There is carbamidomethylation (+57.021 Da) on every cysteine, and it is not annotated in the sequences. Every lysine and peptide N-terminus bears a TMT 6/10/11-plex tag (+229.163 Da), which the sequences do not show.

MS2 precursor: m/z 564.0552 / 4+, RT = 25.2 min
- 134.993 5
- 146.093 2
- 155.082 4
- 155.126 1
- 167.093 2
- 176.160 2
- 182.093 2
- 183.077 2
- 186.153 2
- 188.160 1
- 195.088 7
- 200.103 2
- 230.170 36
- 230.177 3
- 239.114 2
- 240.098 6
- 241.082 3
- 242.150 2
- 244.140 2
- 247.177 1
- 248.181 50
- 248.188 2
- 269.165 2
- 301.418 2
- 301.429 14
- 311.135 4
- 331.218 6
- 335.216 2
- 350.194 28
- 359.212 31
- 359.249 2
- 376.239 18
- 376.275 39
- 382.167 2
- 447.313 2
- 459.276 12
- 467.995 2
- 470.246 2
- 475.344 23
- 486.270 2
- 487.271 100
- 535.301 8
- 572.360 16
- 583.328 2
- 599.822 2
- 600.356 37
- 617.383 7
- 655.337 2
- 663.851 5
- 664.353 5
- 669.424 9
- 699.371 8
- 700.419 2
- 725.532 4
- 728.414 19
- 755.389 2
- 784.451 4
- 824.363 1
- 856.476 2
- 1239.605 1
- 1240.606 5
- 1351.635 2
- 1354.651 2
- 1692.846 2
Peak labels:
ion	m/z
y1 +K	376.275
y2 +V	475.344
y4 +GH	669.424
y4++	335.216
y5 +D	784.451
y7++ +ER	535.301
y8++ +E	599.822
y9++ +Q	663.851
y10++ +A	699.371
b1 +E	359.212
b2 +Q	487.271
b3 +L	600.356
b4 +Q	728.414
b5 +Q	856.476
y1-NH3	359.249
y9-NH3++	655.337
b2-NH3	470.246
b3-NH3	583.328
a1	331.218
a2	459.276
a3	572.360
a4	700.419
internal GH-CO	167.093
internal GH	195.088
internal QA	200.103
internal QL	242.150
tag ion	230.170
y9++ 13C	664.353
Top hit: EQLQQAQEERDGHVK - secure, 99%
Mods: only the fixed ones | Molecular formula: C89[13C]8H159N27[15N]2O32 | Calculated mass: 2252.1915 Da | Precursor error: +0.1 ppm | Explained intensity: 67% | Protein's organism: Mus musculus

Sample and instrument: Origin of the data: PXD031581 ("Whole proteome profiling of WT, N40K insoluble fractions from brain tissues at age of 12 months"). The material is from Mus musculus. Recorded for this sample: run type: fraction series; material: hippocampus; time: 12 months of age; extract: RIPA-insoluble fraction (8 M urea, 2% SDS); tmt mix: wild type and N40K transgenic; fraction: 25. Proteins were proteolysed with trypsin. Fragment spectra were generated by HCD and measured on Q Exactive HF.